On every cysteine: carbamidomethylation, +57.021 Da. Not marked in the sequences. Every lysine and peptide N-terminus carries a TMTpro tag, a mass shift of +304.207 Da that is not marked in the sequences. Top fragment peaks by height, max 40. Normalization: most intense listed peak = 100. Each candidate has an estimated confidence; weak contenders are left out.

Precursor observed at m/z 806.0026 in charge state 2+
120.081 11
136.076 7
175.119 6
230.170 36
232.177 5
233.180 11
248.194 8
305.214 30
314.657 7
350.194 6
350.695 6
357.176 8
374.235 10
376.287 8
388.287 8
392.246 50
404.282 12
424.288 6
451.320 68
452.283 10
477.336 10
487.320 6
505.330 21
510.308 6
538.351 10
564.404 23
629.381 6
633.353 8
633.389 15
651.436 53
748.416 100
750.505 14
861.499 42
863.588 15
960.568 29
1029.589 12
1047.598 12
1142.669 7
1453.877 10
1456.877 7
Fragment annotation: {"451.320": "y1", "564.404": "y2", "651.436": "y3", "750.505": "y4", "863.588": "y5", "392.246": "b1", "505.330": "b2", "633.389": "b3", "748.416": "b4", "861.499": "b5", "960.568": "b6", "1047.598": "b7", "487.320": "b2-H2O", "1029.589": "b7-H2O", "1142.669": "b8-H2O", "477.336": "a2", "357.176": "int IQD", "305.214": "tag ion"}
Possible peptides:
#1 SIQDLVSLK (prob. 99%)
Monoisotopic mass: 1609.9900 Da
Measured neutral mass: 1609.991 Da
Residues whose order the peaks leave open: none

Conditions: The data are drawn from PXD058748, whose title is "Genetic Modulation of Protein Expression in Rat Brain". Organism of origin: Rattus norvegicus. Conditions of this sample: material: whole brain. Enzymatic digestion was performed using trypsin. Acquisition details: instrument Orbitrap Fusion, fragmentation HCD.